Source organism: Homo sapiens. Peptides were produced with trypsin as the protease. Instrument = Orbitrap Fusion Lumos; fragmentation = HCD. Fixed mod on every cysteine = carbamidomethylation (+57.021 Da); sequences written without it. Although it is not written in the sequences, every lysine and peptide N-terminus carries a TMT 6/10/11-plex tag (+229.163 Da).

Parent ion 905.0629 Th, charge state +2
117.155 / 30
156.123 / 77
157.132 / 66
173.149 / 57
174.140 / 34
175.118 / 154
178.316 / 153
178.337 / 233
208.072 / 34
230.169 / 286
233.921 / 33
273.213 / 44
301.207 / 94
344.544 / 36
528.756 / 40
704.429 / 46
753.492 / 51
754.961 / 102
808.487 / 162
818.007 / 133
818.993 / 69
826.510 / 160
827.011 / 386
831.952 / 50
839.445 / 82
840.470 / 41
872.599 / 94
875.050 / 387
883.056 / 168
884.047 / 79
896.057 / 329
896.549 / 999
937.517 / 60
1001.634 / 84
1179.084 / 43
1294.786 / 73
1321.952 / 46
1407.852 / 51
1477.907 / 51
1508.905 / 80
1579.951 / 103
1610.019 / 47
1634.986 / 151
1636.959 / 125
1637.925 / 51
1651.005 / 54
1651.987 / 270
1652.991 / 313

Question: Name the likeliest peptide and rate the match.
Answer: ATLKEFKER
Confidence: 0.99
Alternative assignments: none found

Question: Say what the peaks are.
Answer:
175.118 y1+
808.487 y4+
937.517 y5+
1294.786 y6+
1407.852 y7+
704.429 y7++
1508.905 y8+
754.961 y8++
301.207 b1+
872.599 b4+
1001.634 b5+
753.492 b7++
1634.986 b8+
818.007 b8++
273.213 a1+
896.057 precursor-H2O++
896.549 precursor-NH3++
230.169 tag ion

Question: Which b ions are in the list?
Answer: b1, b4, b5, b7 and b8.